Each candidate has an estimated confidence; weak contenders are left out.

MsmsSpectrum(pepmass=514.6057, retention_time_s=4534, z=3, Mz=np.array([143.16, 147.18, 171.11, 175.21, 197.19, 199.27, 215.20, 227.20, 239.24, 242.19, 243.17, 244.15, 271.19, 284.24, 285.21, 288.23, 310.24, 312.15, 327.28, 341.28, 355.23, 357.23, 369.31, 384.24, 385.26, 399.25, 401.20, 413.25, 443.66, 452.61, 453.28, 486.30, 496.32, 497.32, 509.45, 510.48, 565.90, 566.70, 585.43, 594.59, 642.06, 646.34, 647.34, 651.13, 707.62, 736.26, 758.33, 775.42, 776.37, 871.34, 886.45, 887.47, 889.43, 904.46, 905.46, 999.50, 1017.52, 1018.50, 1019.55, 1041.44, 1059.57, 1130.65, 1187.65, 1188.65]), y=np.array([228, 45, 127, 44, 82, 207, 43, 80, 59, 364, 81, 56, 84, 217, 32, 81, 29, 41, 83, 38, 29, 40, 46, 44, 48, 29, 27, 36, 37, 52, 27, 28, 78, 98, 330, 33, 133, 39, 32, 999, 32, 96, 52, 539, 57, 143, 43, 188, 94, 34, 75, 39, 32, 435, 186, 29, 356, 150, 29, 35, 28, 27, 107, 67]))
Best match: AGLLGLLEEMRDD(-h2o)K (fair, 65%); or AGLLGLLEEMRD(-h2o)DK (speculative, 20%)
The doubt is over which residue is modified.
Peak identities, taking the likeliest candidate:
| m/z | ion |
|---|---|
| 147.18 | y1 |
| 227.20 | y2-NH3 |
| 242.19 | b3 |
| 327.28 | a4 |
| 341.28 | y3-H2O |
| 355.23 | b4 |
| 497.32 | y4-H2O |
| 509.45 | y8²⁺ |
| 565.90 | y9²⁺ |
| 594.59 | y10²⁺ |
| 646.34 | y5 |
| 647.34 | y5 iso1 |
| 651.13 | y11²⁺ |
| 707.62 | y12²⁺ |
| 736.26 | y13²⁺ |
| 758.33 | y6-NH3 |
| 775.42 | y6 |
| 776.37 | y6 iso1 |
| 886.45 | y7-H2O |
| 887.47 | y7-H2O iso1 |
| 904.46 | y7 |
| 905.46 | y7 iso1 |
| 999.50 | y8-H2O |
| 1017.52 | y8 |
| 1018.50 | y8 iso1 |
| 1130.65 | y9 |
| 1187.65 | y10 |
| 1188.65 | y10 iso1 |

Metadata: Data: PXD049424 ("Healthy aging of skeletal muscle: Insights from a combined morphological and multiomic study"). The sample material stems from Homo sapiens. Sample details: material: skeletal muscle biopsy; clinical group: healthy (no neuromuscular disorder); extract: whole tissue protein lysate, tryptic digest. Protease: trypsin. Acquisition details: instrument Orbitrap Fusion Lumos, fragmentation HCD. The fragment scans are low resolution (about ±0.5 m/z).